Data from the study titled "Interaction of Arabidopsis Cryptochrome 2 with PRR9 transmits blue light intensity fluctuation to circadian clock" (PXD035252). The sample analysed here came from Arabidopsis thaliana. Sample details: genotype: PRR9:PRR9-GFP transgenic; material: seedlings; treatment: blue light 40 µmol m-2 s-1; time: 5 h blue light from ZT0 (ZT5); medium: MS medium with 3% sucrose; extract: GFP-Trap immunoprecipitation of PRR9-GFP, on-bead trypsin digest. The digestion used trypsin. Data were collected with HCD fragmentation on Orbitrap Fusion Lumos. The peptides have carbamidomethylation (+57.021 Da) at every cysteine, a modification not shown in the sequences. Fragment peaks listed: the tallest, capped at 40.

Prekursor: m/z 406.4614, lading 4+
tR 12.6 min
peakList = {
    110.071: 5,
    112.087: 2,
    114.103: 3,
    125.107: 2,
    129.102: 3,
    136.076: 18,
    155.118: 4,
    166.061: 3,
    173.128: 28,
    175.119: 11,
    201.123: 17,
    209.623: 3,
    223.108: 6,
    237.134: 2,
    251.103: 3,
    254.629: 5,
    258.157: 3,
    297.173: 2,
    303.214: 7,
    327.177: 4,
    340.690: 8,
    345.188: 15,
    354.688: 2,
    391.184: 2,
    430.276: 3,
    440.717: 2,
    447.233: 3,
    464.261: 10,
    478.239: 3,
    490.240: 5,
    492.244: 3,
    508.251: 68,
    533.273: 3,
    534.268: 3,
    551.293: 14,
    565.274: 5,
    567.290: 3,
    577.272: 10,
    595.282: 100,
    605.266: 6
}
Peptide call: VHEQTREPLDDKR - 99%
Modified residues: none
Formula: C67H111N23O24
Monoisotopic mass: 1621.8172 Da
Precursor mass error: -0.5 ppm
Intensity explained: 37%
Bond coverage: 7 of 12
Measured neutral mass: 1621.816 Da
Residues the ladder does not order: V1-H2, E3-T5, R6-E7, P8-L9
What each peak is: 175.12 y1, 303.21 y2, 209.62 y3 2+, 533.27 y4, 237.13 b2, 595.28 b5, 440.72 b7 2+, 577.27 b5-H2O, 567.29 a5, 110.07 H immonium, 112.09 R-NH3 immonium